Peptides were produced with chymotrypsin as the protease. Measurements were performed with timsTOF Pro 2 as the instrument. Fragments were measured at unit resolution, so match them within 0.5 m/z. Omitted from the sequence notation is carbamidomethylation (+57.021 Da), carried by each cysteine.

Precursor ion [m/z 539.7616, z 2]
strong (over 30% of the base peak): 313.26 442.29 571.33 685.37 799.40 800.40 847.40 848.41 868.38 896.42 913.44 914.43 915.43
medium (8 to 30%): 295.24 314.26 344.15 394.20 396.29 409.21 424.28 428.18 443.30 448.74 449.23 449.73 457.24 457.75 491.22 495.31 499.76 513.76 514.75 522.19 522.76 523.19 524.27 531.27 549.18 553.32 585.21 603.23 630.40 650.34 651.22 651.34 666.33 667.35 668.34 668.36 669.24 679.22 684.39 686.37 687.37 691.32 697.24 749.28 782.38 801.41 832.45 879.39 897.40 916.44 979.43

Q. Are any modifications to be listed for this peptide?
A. The answer is no.

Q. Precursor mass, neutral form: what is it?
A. A neutral mass of 1077.509 Da follows from (m/z − 1.00728) × 2.

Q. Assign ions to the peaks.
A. 394.20 y3 +NNF; 879.39 y7; 313.26 b3 +KAI; 442.29 b4 +E; 571.33 b5 +E; 685.37 b6 +N; 799.40 b7 +N; 913.44 b8 +N; 491.22 y4-17; 749.28 y6-17; 295.24 b3-18; 424.28 b4-18; 553.32 b5-18; 668.34 b6-17; 782.38 b7-17; 896.42 b8-17; 443.30 b4+i; 686.37 b6+i; 800.40 b7+i; 897.40 b8-17+i

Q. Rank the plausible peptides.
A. KAIEENNNF
Chance of being right: 90%
Not ruled out: KALEENNNF (10%)
I/L variants: identical fragment masses.

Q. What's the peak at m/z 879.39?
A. You are looking at y7 at m/z 879.39, which corresponds to the last 7 residues (IEENNNF), charge 1+.